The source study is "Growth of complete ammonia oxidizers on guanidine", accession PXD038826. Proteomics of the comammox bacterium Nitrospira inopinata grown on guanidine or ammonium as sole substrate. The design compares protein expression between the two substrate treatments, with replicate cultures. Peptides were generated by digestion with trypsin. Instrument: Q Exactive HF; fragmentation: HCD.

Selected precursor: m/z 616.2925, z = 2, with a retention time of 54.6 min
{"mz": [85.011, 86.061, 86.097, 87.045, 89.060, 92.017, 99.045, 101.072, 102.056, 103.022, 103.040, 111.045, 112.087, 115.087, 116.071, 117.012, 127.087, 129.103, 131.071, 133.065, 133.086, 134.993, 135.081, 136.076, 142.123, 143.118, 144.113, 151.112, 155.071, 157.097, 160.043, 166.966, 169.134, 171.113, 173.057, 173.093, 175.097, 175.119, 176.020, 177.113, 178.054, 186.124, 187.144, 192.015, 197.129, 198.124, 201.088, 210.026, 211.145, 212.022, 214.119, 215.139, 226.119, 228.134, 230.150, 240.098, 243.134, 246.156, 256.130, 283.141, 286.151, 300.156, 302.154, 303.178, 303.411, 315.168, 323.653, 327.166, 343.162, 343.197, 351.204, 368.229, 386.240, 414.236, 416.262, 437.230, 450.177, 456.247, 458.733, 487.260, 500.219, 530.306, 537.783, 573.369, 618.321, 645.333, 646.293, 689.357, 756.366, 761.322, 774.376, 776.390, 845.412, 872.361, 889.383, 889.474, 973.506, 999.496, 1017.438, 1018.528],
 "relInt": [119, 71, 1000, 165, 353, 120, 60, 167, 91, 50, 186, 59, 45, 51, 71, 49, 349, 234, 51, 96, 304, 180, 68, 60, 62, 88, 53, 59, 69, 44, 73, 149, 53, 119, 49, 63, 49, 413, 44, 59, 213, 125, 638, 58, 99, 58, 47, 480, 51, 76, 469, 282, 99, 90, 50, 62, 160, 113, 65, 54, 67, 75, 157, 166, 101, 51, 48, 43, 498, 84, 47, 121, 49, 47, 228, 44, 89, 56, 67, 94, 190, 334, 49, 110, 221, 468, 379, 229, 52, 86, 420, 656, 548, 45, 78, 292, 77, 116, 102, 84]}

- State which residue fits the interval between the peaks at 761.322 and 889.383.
  Gap 128.061: glutamine (Q), residue mass 128.059.

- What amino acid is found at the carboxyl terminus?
  Arginine [R].

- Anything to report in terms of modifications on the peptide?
  Yes. Modification list: carbamidomethylation on C8.

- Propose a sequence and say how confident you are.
  TIQQDPVC[Carbamidomethyl]DR [0.99]

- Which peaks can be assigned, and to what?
  y1 175.119; y3 450.177; y5 646.293; y5²⁺ 323.653; y6 761.322; y7 889.383; y8 1017.438; b2 215.139; b3 343.197; y7-NH3 872.361; y8-H2O²⁺ 500.219; b2-H2O 197.129; a2 187.144; imm(L/I) 86.097; imm(Q) 101.072; imm(R-NH3) 112.087